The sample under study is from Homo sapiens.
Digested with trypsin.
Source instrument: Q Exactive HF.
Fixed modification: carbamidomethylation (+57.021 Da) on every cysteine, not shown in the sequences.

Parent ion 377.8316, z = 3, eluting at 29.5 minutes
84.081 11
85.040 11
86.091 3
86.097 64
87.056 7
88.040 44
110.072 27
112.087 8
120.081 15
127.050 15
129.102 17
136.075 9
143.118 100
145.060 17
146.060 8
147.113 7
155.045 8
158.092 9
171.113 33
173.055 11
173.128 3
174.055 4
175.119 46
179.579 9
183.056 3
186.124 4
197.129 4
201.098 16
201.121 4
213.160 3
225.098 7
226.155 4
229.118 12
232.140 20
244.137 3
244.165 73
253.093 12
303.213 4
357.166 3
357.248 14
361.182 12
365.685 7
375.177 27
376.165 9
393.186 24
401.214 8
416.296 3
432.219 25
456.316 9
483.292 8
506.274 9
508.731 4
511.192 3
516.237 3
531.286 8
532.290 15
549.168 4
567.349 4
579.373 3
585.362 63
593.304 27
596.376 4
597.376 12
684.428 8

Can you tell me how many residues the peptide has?
9 amino acid residues.

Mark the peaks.
175.119: y1 | 393.186: y2 | 506.274: y3 | 593.304: y4 | 365.685: y5²⁺ | 508.731: y8²⁺ | 173.055: b2 | 158.092: y1-NH3 | 375.177: y2-H2O | 376.165: y2-NH3 | 155.045: b2-H2O | 88.040: a1 | 145.060: a2 | 86.097: imm(L/I) | 87.056: imm(N) | 110.072: imm(H) | 112.087: imm(R-NH3)

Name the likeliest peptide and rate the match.
DGNDHSLW[Dioxidation]R
Probability correct: 90%